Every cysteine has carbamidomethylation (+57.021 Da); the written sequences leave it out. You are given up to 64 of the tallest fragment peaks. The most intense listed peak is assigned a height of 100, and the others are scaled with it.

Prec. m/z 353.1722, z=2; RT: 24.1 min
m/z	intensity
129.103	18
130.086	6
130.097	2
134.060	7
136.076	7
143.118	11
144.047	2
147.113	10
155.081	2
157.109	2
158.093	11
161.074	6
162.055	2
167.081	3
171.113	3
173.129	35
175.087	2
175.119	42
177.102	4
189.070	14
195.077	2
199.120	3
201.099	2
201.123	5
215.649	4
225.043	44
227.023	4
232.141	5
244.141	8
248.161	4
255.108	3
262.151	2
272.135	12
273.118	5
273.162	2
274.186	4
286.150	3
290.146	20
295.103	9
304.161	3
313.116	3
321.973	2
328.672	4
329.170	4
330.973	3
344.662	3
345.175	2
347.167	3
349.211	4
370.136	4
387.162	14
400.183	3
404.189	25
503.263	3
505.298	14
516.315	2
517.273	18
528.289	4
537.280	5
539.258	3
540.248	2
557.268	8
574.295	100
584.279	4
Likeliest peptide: MGLGN[Deamidated]GR (firm, 98%)
Mods: deamidation on N5 | Elemental formula: C27H48N10O10S | Theoretical neutral mass: 704.3276 Da | Precursor error: +3.2 ppm | Explained intensity: 47% | Cleavages seen: 6 of 6 | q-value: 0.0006 | From protein: Golgi membrane protein 1 (GOLM1, Q8NBJ4) | Organism: Homo sapiens
Annotation: 175.119 y1 +R | 232.141 y2 +G | 347.167 y3 +N[Deamidated] | 404.189 y4 +G | 517.273 y5 +L | 574.295 y6 +G | 189.070 b2 +MG | 157.109 y1-H2O | 158.093 y1-NH3 | 387.162 y4-NH3 | 557.268 y6-NH3 | 161.074 a2 | 344.662 precursor-NH3²⁺ | 143.118 internal-GL-CO | 171.113 internal-GL

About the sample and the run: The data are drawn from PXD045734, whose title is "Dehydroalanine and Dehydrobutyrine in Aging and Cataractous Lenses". The analysed material came from Homo sapiens. Experimental condition: material: lens fiber cells; extract: urea-insoluble fraction; lens region: cortex. The proteins underwent trypsin digestion. Mass spectrometer: Q Exactive. Fragmentation method: HCD.